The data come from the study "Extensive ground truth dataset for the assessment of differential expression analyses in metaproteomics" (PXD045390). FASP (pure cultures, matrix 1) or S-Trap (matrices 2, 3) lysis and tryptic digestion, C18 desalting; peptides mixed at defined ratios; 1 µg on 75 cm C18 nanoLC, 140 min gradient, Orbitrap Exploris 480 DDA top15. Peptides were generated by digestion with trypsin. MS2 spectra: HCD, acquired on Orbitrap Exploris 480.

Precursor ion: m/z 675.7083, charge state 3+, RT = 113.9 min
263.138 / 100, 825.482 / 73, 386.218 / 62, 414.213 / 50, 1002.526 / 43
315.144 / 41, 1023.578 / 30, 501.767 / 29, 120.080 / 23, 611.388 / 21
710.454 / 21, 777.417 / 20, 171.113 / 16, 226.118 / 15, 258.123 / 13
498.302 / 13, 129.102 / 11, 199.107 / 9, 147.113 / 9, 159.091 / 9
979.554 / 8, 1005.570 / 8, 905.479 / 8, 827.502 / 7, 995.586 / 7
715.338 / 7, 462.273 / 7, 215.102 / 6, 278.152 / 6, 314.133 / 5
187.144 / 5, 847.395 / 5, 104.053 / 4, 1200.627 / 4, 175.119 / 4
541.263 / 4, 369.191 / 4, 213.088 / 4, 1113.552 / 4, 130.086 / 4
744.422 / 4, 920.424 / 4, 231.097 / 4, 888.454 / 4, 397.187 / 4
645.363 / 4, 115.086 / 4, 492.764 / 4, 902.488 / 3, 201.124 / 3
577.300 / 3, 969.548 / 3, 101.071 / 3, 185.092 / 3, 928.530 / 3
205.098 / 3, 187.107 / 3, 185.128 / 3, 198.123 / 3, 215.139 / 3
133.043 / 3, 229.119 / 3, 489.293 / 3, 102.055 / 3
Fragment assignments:
m/z 147.113: y1 +K
m/z 278.152: y2 +M
m/z 462.273: y4 +AL
m/z 577.300: y5 +D
m/z 777.417: y7 +TV
m/z 905.479: y8 +Q
m/z 1002.526: y9 +P
m/z 501.767: y9++
m/z 1200.627: y11 +PT
m/z 498.302: b4
m/z 611.388: b5 +I
m/z 710.454: b6 +V
m/z 825.482: b7 +D
m/z 1023.578: b9 +PT
m/z 129.102: y1-H2O
m/z 130.086: y1-NH3
m/z 888.454: y8-NH3
m/z 492.764: y9-H2O++
m/z 1005.570: b9-H2O
m/z 995.586: a9
m/z 314.133: int. DPT
m/z 541.263: int. PQTVD
m/z 101.071: imm Q
m/z 104.053: imm M
Likeliest peptide: RLLDIVDPTPQTVDALMK
Confidence: very high, 99%
Mods: none | Molecular formula: C89H153N23O28S | Calculated monoisotopic mass: 2024.0976 Da | Precursor mass error: +2.7 ppm | Share of listed intensity explained: 43% | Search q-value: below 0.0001 | Residues whose order the peaks leave open: R1-D4, P8-T9, T12-V13, A15-L16